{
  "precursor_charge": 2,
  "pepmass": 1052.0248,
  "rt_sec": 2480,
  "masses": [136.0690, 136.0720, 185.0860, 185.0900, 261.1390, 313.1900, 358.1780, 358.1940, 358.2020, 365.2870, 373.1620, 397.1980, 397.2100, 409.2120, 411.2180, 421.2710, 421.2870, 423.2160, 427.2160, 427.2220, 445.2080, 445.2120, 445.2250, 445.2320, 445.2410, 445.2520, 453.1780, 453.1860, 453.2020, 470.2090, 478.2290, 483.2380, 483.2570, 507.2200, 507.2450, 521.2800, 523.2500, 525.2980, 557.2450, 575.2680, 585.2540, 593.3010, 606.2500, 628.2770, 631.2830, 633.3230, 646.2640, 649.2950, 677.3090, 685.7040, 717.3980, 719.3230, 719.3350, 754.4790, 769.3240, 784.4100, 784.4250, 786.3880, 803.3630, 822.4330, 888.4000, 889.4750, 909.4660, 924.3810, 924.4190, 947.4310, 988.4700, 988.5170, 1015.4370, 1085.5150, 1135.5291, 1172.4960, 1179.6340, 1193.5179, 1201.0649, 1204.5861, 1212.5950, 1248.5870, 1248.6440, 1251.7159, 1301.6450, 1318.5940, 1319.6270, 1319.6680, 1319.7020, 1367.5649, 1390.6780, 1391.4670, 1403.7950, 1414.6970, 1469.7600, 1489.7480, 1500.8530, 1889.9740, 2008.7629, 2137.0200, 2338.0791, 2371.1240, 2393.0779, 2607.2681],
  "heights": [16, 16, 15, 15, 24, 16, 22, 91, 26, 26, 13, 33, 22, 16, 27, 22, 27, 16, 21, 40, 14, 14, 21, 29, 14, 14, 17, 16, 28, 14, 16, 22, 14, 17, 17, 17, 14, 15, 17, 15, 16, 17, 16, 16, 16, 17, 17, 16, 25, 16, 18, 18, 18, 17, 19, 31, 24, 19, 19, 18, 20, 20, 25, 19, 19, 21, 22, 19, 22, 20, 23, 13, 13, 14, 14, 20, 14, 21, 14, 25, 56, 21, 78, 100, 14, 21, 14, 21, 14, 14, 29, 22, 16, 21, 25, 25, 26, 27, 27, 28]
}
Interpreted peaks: 261.14 (y2 +LE), 358.19 (y3 +P), 445.23 (y4 +S), 784.41 (y7 +PEI), 1179.63 (y12), 185.09 (b2 +SP), 924.42 (b9), 1135.53 (b12 +PGG), 1248.59 (b13 +L), 1319.63 (b14 +A), 427.22 (y4-18), 1248.64 (y13-18), 411.22 (b4-18), 585.25 (b6-18), 1301.65 (b14-18), 427.22 (internal PEIS)
Candidates, best first:
- SPFPSSSFSPGGLAPEISPLE (90%)
Mods: none; Theoretical neutral mass: 2102.0208 Da; Precursor error: +6.8 ppm; Explained intensity: 24%; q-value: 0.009; Protein match: Interleukin-2 receptor subunit beta (IL2RB, P14784); Residues: 306-326; Residues the ladder does not order: S1-P2, F3-S9, P10-G12, P15-I17, L20-E21

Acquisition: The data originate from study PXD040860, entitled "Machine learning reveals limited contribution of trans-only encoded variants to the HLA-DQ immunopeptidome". The analysed material came from Homo sapiens. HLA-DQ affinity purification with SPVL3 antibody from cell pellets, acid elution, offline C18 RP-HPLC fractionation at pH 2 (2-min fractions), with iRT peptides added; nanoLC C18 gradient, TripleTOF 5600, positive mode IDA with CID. The experiment did not involve protease digestion of the sample. Instrument = TripleTOF 5600.